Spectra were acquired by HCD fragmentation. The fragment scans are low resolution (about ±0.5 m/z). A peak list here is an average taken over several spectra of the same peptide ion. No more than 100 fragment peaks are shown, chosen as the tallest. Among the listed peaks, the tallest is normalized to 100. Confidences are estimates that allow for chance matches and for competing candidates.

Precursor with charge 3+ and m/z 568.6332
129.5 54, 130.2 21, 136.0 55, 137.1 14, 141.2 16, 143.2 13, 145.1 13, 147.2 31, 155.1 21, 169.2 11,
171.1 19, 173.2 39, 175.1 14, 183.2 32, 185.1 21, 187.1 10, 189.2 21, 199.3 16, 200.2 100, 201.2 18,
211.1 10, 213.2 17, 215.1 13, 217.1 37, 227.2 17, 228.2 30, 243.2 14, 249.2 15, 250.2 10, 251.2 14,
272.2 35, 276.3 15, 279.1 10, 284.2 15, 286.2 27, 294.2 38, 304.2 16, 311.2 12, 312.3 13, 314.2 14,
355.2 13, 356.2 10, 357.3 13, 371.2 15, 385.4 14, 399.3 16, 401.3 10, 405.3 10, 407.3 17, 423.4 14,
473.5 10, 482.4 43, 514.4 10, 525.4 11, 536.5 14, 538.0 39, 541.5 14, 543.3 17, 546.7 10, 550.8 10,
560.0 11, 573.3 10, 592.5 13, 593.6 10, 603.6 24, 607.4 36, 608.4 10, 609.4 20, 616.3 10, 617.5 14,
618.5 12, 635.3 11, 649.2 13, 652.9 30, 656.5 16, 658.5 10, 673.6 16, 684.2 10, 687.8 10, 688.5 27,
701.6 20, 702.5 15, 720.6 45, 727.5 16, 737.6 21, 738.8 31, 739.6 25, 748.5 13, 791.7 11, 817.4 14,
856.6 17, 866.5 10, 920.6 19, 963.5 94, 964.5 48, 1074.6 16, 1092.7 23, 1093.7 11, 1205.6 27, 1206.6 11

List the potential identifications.
#1 NLTAVLEPEKADEFK, 0.99

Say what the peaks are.
147.2 (y1), 200.2 (a2), 211.1 (b2-NH3), 228.2 (b2), 294.2 (y2), 311.2 (b3-H2O), 371.2 (b7^2), 405.3 (y3-H2O), 423.4 (y3), 482.4 (y8^2), 603.6 (y10^2), 609.4 (y5), 652.9 (y11^2), 688.5 (y12^2), 737.6 (y6), 738.8 (y13^2), 866.5 (y7), 963.5 (y8), 964.5 (y8 iso1), 1092.7 (y9), 1093.7 (y9 iso1), 1205.6 (y10), 1206.6 (y10 iso1)

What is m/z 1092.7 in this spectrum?
The signal at m/z 1092.7 corresponds to y9, namely the last 9 residues (EPEKADEFK), charge 1+.

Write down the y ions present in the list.
y1, y2, y3, y5, y6, y7, y8, y9, y10, y11, y12 and y13.